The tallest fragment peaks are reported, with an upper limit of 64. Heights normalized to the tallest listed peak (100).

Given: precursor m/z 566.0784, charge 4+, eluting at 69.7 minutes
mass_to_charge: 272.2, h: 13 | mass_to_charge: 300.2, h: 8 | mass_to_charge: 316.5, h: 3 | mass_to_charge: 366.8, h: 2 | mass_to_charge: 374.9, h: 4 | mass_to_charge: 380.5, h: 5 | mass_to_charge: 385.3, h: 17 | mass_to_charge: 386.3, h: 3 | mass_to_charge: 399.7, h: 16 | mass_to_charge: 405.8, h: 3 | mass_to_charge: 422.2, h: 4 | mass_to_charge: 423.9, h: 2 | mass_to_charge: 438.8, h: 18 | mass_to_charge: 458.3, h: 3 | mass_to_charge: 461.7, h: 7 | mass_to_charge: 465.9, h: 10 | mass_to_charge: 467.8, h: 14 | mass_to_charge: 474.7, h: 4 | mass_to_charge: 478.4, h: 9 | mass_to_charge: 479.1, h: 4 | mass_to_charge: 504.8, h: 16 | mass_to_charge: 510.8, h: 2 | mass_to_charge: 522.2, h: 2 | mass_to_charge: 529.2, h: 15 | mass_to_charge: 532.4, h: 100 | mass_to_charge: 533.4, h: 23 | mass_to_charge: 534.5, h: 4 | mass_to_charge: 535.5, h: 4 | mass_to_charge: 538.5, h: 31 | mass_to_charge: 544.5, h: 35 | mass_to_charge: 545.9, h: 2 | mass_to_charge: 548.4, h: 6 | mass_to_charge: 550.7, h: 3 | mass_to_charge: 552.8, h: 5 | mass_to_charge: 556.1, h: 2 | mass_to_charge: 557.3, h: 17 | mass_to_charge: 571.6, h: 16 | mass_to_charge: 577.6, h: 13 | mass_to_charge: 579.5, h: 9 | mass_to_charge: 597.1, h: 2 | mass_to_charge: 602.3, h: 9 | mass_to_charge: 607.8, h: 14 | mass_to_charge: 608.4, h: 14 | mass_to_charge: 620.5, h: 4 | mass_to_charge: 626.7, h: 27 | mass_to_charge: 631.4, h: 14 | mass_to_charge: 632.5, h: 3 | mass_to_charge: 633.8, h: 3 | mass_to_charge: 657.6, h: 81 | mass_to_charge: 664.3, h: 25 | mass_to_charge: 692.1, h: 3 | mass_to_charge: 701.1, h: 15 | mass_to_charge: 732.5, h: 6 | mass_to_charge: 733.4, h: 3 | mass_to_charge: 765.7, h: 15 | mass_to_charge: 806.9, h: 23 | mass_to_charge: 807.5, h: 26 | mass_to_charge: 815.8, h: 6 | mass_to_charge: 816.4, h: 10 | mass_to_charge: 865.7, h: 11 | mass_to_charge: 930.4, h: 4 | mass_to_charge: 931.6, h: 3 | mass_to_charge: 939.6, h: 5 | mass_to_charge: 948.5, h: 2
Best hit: (tmt)-N(deam)GK(tmt)PVTTGVSETVFLPR - probable
Mods: a TMT 6/10/11-plex tag on the N-terminus, deamidation on N1 and a TMT 6/10/11-plex tag on K3 | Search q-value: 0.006 | Taxon: Homo sapiens | Order not fixed by the main ion series: N1-V5, P16-R17
Assigned peaks: {"y2": 272.2, "y3": 385.3, "y3 isotope": 386.3, "y8-18^2": 465.9, "b5^2": 478.4, "b6^2": 529.2, "y4": 532.4, "y4 isotope": 533.4, "b7^2": 579.5, "b8^2": 607.8, "y5": 631.4, "y5 isotope": 632.5, "b9^2": 657.6, "b10^2": 701.1, "y6": 732.5, "y6 isotope": 733.4, "b11^2": 765.7, "b12^2": 816.4, "b13^2": 865.7, "y8": 948.5}

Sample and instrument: The sample was prepared from Homo sapiens. Enzymatic digestion was performed using trypsin. The measurements used Orbitrap Fusion Lumos as the mass spectrometer and CID for fragmentation. The fragment scans are low resolution (about ±0.5 m/z).